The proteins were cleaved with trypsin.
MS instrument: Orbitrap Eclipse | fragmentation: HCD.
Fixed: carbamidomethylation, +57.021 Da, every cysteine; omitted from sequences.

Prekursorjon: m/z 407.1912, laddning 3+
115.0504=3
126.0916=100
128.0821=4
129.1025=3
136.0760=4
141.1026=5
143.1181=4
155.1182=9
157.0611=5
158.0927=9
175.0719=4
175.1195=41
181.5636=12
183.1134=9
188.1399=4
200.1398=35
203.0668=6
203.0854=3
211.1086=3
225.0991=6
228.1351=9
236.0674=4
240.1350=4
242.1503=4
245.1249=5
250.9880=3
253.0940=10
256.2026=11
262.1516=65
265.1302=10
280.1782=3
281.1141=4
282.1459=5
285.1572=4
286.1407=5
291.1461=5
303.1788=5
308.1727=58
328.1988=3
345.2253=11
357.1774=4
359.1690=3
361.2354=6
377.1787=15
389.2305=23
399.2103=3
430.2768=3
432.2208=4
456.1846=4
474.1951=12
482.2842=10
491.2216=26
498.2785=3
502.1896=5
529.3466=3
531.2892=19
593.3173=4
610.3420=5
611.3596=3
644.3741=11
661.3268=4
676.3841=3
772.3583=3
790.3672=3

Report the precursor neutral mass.
With 1.00728 as the proton mass, (m/z − 1.00728) × 3 = 1218.552 Da.

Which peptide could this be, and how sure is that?
NLSDEK[Acetyl]NDSR (almost certain, 99%)

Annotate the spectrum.
- 126.0916: imm K(ac)-17
- 143.1181: imm K(ac)
- 158.0927: y_1-17
- 175.1195: y_1
- 200.1398: a_2
- 211.1086: b_2-17
- 228.1351: b_2
- 245.1249: y_2-17
- 262.1516: y_2
- 359.1690: y_3-18
- 377.1787: y_3
- 474.1951: y_4-17
- 491.2216: y_4
- 661.3268: y_5
- 772.3583: y_6-18
- 790.3672: y_6